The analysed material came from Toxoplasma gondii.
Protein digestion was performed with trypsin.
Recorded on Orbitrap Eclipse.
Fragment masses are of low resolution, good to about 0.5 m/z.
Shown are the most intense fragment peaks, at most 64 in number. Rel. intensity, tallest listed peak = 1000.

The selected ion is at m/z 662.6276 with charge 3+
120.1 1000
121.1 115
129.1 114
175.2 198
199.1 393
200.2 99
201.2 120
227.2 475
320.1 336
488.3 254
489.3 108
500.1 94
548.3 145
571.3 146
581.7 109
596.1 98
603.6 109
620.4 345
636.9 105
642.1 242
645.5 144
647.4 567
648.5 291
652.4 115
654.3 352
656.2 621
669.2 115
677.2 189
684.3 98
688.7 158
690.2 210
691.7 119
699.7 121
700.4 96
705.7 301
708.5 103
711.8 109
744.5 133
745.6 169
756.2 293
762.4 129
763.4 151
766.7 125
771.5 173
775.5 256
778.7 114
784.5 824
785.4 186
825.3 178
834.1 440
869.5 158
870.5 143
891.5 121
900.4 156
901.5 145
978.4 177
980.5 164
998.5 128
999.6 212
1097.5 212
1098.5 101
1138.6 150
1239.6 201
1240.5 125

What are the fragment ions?
120.1 [immonium F] | 175.2 [y1] | 320.1 [b3] | 548.3 [b11(2+)] | 620.4 [y10(2+)] | 647.4 [y5] | 648.5 [y5 iso1] | 677.2 [y11(2+)] | 705.7 [y12(2+)] | 756.2 [y13(2+)] | 762.4 [y6] | 784.5 [y14(2+)] | 834.1 [y15(2+)] | 891.5 [y7] | 978.4 [y8] | 1138.6 [y9] | 1239.6 [y10] | 1240.5 [y10 iso1]

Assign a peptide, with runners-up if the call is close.
#1 DGFVGTGLTC(+57.02)SEDPC(+57.02)SKR (prob. 0.99)